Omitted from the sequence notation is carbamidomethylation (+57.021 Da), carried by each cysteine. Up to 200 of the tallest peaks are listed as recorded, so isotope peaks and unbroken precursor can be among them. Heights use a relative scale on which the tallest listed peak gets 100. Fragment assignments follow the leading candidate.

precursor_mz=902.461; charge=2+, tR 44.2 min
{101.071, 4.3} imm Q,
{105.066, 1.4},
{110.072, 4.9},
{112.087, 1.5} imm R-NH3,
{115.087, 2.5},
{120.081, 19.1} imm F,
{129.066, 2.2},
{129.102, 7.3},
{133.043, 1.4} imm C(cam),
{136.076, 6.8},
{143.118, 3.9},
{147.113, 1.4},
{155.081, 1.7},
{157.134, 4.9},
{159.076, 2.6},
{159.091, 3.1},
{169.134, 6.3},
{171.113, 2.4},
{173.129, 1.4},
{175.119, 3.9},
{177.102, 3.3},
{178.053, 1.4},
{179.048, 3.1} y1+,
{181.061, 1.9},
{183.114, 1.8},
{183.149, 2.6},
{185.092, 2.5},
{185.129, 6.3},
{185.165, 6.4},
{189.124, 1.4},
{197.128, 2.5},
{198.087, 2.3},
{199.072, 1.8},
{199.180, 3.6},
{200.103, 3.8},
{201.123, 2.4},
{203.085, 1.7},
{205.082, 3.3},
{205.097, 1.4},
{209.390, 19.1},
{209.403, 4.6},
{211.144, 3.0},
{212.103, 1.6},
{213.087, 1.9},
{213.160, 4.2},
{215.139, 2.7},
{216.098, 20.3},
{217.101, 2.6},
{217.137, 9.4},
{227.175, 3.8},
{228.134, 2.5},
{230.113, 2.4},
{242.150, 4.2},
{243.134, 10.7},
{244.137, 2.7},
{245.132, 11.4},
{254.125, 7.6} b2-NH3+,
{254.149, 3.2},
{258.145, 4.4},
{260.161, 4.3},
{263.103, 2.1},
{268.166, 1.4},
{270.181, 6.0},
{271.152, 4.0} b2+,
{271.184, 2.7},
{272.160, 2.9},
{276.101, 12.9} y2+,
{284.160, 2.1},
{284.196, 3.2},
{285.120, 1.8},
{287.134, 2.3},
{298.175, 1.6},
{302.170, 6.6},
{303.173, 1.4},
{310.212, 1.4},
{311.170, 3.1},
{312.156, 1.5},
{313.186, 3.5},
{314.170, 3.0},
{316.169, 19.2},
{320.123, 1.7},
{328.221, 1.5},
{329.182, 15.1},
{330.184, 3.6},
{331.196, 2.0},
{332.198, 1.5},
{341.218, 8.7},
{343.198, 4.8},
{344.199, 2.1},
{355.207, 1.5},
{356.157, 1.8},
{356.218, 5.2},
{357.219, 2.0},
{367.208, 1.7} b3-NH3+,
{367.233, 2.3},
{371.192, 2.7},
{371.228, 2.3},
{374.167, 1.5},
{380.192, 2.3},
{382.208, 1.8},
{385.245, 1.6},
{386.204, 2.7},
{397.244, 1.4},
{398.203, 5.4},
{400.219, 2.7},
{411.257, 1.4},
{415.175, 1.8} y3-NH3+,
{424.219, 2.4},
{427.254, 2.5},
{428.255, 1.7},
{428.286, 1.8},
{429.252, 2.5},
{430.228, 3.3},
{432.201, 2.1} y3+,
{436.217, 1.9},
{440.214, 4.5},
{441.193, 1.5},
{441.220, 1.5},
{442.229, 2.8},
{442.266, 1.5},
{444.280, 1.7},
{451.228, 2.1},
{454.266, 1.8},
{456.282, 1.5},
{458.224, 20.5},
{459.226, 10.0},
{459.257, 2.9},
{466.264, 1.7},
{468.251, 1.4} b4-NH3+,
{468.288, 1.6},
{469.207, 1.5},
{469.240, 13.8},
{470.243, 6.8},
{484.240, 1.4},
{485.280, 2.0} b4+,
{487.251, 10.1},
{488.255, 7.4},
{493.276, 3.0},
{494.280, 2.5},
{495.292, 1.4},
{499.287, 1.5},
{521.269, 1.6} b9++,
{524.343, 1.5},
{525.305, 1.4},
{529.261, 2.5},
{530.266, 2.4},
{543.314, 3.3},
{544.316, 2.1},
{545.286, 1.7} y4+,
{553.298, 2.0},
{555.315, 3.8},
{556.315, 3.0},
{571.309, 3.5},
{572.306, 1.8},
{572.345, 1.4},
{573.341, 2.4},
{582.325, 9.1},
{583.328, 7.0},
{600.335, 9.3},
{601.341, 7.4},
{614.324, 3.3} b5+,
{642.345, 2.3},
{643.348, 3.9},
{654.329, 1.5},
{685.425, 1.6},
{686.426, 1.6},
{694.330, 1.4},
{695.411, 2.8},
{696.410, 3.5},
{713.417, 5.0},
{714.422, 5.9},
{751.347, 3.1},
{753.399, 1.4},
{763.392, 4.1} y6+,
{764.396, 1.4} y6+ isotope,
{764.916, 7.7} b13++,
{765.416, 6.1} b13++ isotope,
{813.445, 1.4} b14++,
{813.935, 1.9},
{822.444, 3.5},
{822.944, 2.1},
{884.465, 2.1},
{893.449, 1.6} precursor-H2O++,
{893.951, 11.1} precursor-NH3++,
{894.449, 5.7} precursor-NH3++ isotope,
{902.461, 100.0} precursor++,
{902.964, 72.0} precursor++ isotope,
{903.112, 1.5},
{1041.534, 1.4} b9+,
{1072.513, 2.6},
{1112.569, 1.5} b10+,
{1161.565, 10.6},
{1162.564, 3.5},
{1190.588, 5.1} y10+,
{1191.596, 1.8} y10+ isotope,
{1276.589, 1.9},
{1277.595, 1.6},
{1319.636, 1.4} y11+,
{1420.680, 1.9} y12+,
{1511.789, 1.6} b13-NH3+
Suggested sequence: NRLTEGQLEAFLRPC
Confidence in the match: tentative, 50%
Neutral mass: 1802.907 Da

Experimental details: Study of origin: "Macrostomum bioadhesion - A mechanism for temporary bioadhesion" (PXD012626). The sample was obtained from Macrostomum lignano. Proteolytic enzyme: trypsin. Instrument and fragmentation method: Q Exactive, HCD.